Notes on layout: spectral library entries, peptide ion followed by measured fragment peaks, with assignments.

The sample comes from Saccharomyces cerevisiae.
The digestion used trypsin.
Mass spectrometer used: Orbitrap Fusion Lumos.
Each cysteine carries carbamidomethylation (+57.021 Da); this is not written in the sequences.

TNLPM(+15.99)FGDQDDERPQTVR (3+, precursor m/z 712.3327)
• m=153.102 h=0.03
• m=156.901 h=0.03
• m=175.119 h=0.04 <y1>
• m=178.271 h=0.06
• m=178.276 h=0.32
• m=201.105 h=0.03
• m=203.884 h=0.03
• m=205.980 h=0.03
• m=216.098 h=0.49 <b2>
• m=220.360 h=0.03
• m=229.100 h=0.03
• m=238.263 h=0.03
• m=240.290 h=0.03
• m=245.095 h=0.05
• m=245.730 h=0.03
• m=276.573 h=0.03
• m=303.214 h=0.05
• m=329.182 h=0.14 <b3>
• m=391.272 h=0.03
• m=394.345 h=0.03
• m=423.271 h=0.03
• m=443.249 h=0.09 <y7^2>
• m=500.762 h=0.04 <y8^2>
• m=581.608 h=0.07
• m=602.940 h=0.91 <y15^3>
• m=622.305 h=0.06 <y10^2>
• m=634.812 h=0.04
• m=640.635 h=0.20 <y16^3>
• m=683.336 h=0.05
• m=687.591 h=0.12
• m=687.842 h=0.07
• m=697.836 h=0.03
• m=700.842 h=0.05
• m=706.656 h=0.07 <precursor-17^3>
• m=706.991 h=0.12 <precursor-17^3 M+1>
• m=707.313 h=0.04
• m=707.596 h=0.04
• m=708.102 h=0.08
• m=708.328 h=0.08 <y12^2>
• m=708.831 h=0.11 <y12^2 M+1>
• m=781.863 h=0.25 <y13^2>
• m=823.383 h=0.04 <y14-64^2>
• m=855.381 h=0.11 <y14^2>
• m=871.907 h=0.39 <y15-64^2>
• m=872.770 h=0.06
• m=885.488 h=0.07 <y7>
• m=888.462 h=0.04
• m=903.907 h=1.00 <y15^2>
• m=917.475 h=0.05
• m=922.326 h=0.06
• m=928.952 h=0.04
• m=937.707 h=0.04
• m=960.450 h=0.07 <y16^2>
• m=961.452 h=0.09
• m=996.979 h=0.04
• m=1011.512 h=0.07
• m=1022.956 h=0.06
• m=1031.491 h=0.05
• m=1107.827 h=0.04
• m=1188.327 h=0.04
• m=1282.942 h=0.04
• m=1342.239 h=0.04
• m=1518.127 h=0.04
• m=1996.698 h=0.04
Confidence: 99%

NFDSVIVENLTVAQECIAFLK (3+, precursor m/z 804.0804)
• m=178.273 h=0.58
• m=178.278 h=0.21
• m=178.280 h=0.07
• m=200.103 h=0.07 <int AQ>
• m=201.124 h=0.07 <int TV>
• m=234.124 h=0.46 <a2>
• m=240.667 h=0.08
• m=260.197 h=0.22 <y2>
• m=261.160 h=0.12 <int FL>
• m=262.118 h=0.21 <b2>
• m=276.619 h=0.08
• m=284.124 h=0.09
• m=322.304 h=0.07
• m=355.388 h=0.07
• m=365.723 h=0.07
• m=374.244 h=0.07
• m=377.146 h=0.15 <b3>
• m=378.714 h=0.07
• m=407.265 h=0.36 <y3>
• m=415.610 h=0.07
• m=415.990 h=0.07
• m=435.157 h=0.08
• m=446.167 h=0.14 <b4-18>
• m=447.151 h=0.12 <b4-17>
• m=464.177 h=0.08 <b4>
• m=478.302 h=0.24 <y4>
• m=528.818 h=0.09
• m=535.252 h=0.07 <a5>
• m=540.282 h=0.10 <y9^2>
• m=545.236 h=0.17 <b5-18>
• m=556.807 h=0.07
• m=563.246 h=0.12 <b5>
• m=589.817 h=0.09 <y10^2>
• m=607.807 h=0.14
• m=640.339 h=0.09 <y11^2>
• m=657.341 h=0.21
• m=676.330 h=0.29 <b6>
• m=747.949 h=0.08
• m=751.418 h=0.27 <y6>
• m=775.400 h=0.16 <b7>
• m=795.581 h=0.07
• m=851.962 h=0.09
• m=880.459 h=0.45 <y7>
• m=904.442 h=0.08 <b8>
• m=959.882 h=0.09
• m=986.524 h=0.10
• m=990.039 h=0.16
• m=991.493 h=0.10 <y8-17>
• m=1008.519 h=0.41 <y8>
• m=1018.487 h=0.10 <b9>
• m=1019.485 h=0.12 <b9 M+1>
• m=1019.557 h=0.08
• m=1046.578 h=0.24
• m=1062.532 h=0.11 <y9-17>
• m=1079.556 h=1.00 <y9>
• m=1131.569 h=0.12 <b10>
• m=1173.074 h=0.10
• m=1178.624 h=0.47 <y10>
• m=1214.606 h=0.10 <b11-18>
• m=1215.607 h=0.10 <b11-18 M+1>
• m=1226.622 h=0.10
• m=1279.672 h=0.38 <y11>
• m=1304.147 h=0.09
• m=1579.308 h=0.08
Confidence: 99%